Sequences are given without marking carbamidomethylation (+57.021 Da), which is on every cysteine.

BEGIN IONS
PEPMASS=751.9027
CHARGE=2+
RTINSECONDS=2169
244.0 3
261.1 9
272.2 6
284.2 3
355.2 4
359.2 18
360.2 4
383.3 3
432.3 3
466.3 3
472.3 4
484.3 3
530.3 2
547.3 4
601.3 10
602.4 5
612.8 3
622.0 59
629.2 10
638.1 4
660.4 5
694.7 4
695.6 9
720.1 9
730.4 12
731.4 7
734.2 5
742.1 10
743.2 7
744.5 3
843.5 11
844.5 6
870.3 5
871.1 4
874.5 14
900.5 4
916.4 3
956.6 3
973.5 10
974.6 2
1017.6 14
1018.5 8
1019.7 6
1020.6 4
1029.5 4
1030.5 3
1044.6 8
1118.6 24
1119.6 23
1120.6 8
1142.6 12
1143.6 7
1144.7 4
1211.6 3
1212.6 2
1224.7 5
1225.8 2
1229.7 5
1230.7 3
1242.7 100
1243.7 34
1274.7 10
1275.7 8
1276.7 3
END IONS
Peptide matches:
1. IM[+15.9949]PTAVDVLDSIGR	very strong, 99%
Chemical formula: C64H111N17O22S | Calculated mass: 1501.7810 Da | Precursor mass error: +6.5 ppm | Intensity explained: 51% | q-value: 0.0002 | Protein: ESX-5 secretion system protein EccC5 (eccC5, P9WNA5) | Protein positions: 623-636 | Taxon: Mycobacterium tuberculosis | Observed mass: 1501.791 Da | Order taken from the database: P3-T4, S11-R14
Assignments: 261.1 b(2); 432.3 y(4); 547.3 y(5); 601.3 a(6); 622.0 y(12)^2; 629.2 b(6); 660.4 y(6); 695.6 y(13)^2; 744.5 b(7); 843.5 b(8); 844.5 b(8) 13C; 874.5 y(8); 973.5 y(9); 974.6 y(9) 13C; 1044.6 y(10); 1224.7 y(12)-H2O; 1225.8 y(12)-H2O 13C; 1242.7 y(12); 1243.7 y(12) 13C

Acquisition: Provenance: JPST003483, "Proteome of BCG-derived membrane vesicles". The sample was obtained from Mycobacterium tuberculosis variant bovis BCG. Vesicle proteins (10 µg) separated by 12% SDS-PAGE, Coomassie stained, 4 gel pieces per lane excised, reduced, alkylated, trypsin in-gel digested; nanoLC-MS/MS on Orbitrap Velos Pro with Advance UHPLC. Experimental condition: strain: BCG; material: membrane vesicles; extract: SDS-PAGE in-gel tryptic digest. Protein cleavage by trypsin. The instrument was LTQ Orbitrap Velos Pro. Fragments were measured at unit resolution, so match them within 0.5 m/z.